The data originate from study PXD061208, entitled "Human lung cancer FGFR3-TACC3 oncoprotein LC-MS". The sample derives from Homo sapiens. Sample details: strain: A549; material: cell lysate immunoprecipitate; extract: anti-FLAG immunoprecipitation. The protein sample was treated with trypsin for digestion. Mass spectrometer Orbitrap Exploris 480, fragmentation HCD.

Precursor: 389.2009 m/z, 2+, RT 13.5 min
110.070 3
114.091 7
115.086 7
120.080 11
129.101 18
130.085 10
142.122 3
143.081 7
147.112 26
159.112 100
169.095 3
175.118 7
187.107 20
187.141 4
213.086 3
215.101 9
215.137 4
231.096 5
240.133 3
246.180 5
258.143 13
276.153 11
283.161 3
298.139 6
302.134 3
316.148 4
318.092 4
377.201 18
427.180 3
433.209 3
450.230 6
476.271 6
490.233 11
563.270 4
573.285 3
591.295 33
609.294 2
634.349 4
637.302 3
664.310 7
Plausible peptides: {"SVDVTEK": "very strong"}
Mass error: -5.6 ppm; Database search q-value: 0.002; Residues the ladder does not order: S1-V2
Peak identities:
129.101 y1-H2O
130.085 y1-NH3
147.112 y1
159.112 a2
169.095 b2-H2O
187.107 b2
213.086 internal-TE-H2O
215.101 internal-VD
231.096 internal-TE
258.143 y2-H2O
276.153 y2
298.139 internal-DVT-H2O
302.134 b3
316.148 internal-DVT
377.201 y3
476.271 y4
573.285 y5-H2O
591.295 y5